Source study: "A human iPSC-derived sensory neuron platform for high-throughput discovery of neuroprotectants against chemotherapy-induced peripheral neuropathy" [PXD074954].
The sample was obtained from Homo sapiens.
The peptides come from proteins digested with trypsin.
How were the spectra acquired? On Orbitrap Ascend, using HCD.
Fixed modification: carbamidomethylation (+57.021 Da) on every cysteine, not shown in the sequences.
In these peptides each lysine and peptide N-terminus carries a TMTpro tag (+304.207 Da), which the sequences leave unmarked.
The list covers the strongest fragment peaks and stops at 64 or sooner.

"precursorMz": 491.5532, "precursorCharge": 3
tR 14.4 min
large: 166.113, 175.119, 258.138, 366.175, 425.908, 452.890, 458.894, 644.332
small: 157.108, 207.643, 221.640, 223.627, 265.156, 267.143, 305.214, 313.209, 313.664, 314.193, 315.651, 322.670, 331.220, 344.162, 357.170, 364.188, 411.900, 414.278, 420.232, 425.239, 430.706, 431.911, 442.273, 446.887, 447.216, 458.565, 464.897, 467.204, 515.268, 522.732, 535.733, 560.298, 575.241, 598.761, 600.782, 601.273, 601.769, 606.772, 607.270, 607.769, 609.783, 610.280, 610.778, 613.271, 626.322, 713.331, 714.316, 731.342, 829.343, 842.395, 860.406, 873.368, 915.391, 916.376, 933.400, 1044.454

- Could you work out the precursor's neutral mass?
  The m/z less the proton mass (1.00728), all multiplied by 3, is 1471.638 Da.

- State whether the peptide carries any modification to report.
  Yes, it carries phosphorylation on S6.

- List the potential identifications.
  HSDTDS(ph)DRR - confident, 99%

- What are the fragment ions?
  - y1-H2O, 157.108
- y2++, 166.113
- y1, 175.119
- b1++, 221.640
- y3++, 223.627
- y4-H3PO4++, 258.138
- b2++, 265.156
- intact tag, 305.214
- y2-H2O, 313.209
- b3-H2O++, 313.664
- y2-NH3, 314.193
- y5-H3PO4++, 315.651
- b3++, 322.670
- y2, 331.220
- b4-H2O++, 364.188
- y6-H3PO4++, 366.175
- a1, 414.278
- b5++, 430.706
- b1, 442.273
- p-H3PO4+++, 458.894
- y8-H3PO4++, 467.204
- y4-H3PO4, 515.268
- b7-H3PO4++, 522.732
- b8-H3PO4++, 600.782
- b3-H2O, 626.322
- b3, 644.332
- y6-H3PO4, 731.342
- b5-H2O, 842.395
- b5, 860.406
- y8-H3PO4, 933.400
- b7-H3PO4, 1044.454